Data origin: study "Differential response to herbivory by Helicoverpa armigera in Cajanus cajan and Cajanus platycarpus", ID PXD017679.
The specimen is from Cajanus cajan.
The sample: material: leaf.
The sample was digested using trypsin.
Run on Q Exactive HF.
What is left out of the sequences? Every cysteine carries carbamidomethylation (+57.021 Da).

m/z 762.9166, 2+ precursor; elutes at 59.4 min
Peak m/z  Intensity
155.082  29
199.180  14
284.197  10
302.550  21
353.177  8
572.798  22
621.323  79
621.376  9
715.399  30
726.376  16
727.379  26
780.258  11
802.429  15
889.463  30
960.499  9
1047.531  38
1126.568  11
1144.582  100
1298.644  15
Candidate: LLGPPSASSPTEQLK
Match confidence: 0.99
Other possibilities: none
PTMs: none | Calculated monoisotopic mass: 1523.8195 Da | Explained intensity: 78% | Bonds covered: 7 of 14 | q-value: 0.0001 | Protein: Uncharacterized protein (KK1_030456, A0A151RZC1) | Observed mass: 1523.819 Da
Assignments:
155.08,internal GP
199.18,a2
284.20,b3
572.80,y11²⁺
621.32,y12²⁺
715.40,y6
802.43,y7
889.46,y8
960.50,y9
1047.53,y10
1126.57,y11-H2O
1144.58,y11